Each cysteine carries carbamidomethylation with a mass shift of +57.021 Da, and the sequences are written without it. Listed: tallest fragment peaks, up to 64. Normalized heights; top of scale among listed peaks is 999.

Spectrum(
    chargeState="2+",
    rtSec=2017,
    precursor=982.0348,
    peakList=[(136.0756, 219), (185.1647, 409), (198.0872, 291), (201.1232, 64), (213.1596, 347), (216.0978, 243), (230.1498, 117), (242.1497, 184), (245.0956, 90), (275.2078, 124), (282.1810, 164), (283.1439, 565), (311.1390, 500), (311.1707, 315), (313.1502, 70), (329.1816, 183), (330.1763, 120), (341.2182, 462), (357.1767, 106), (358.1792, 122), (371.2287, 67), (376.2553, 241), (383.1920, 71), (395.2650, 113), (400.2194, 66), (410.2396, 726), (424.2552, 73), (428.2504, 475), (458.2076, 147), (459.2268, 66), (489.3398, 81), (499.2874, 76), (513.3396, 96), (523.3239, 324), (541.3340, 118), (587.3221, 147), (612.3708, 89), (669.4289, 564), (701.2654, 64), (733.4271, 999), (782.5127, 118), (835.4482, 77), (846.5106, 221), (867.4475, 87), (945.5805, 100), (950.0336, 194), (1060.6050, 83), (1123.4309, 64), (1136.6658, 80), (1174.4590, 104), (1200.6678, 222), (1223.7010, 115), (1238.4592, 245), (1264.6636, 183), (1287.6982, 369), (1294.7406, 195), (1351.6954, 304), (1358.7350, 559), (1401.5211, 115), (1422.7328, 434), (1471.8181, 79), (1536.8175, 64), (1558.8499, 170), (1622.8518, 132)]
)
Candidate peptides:
  VIQSIASGM[+15.9949]DVLPM[+15.9949]ITKK: 0.99
PTMs: oxidation on M9 and oxidation on M14 | Molecular formula: C85H151N21O27S2 | Precursor error: +1.1 ppm | Bonds covered: 13 of 17 | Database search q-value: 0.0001 | From protein: L-threonine 3-dehydrogenase Tdh (tdh, L7VMY8) | Species: Thermoclostridium stercorarium | Precursor neutral mass: 1962.055 Da | Residues whose order the peaks leave open: V1-I2, G8-M9, P13-M14
Matched peaks: 275.2078 is y2, 376.2553 is y3, 489.3398 is y4, 733.4271 is y6, 846.5106 is y7, 945.5805 is y8, 1060.6050 is y9, 1264.6636 is y11, 1351.6954 is y12, 1422.7328 is y13, 1622.8518 is y15, 213.1596 is b2, 341.2182 is b3, 428.2504 is b4, 541.3340 is b5, 612.3708 is b6, 669.4289 is y6-CH4SO, 782.5127 is y7-CH4SO, 1200.6678 is y11-CH4SO, 1287.6982 is y12-CH4SO, 1358.7350 is y13-CH4SO, 1471.8181 is y14-CH4SO, 1558.8499 is y15-CH4SO, 867.4475 is y16-NH3++, 410.2396 is b4-H2O, 523.3239 is b5-H2O, 185.1647 is a2, 513.3396 is a5, 950.0336 is prec-CH4SO++, 198.0872 is int. QS-H2O, 201.1232 is int. SI, 216.0978 is int. QS, 230.1498 is int. TK, 242.1497 is int. IQ, 245.0956 is int. PM[+15.9949], 311.1707 is int. IQS-H2O, 329.1816 is int. IQS, 358.1792 is int. LPM[+15.9949], 400.2194 is int. QSIA, 459.2268 is int. PM[+15.9949]IT, 587.3221 is int. PM[+15.9949]ITK

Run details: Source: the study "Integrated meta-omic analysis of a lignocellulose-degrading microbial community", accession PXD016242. Sample conditions: organism: SEM1b microbial consortium (Ruminiclostridium thermocellum, Coprothermobacter proteolyticus, Methanothermobacter thermautotrophicus and others); material: cells from culture; medium: spruce cellulose medium; time: 23 h. Digestion protease: trypsin. Instrument: Q Exactive, HCD.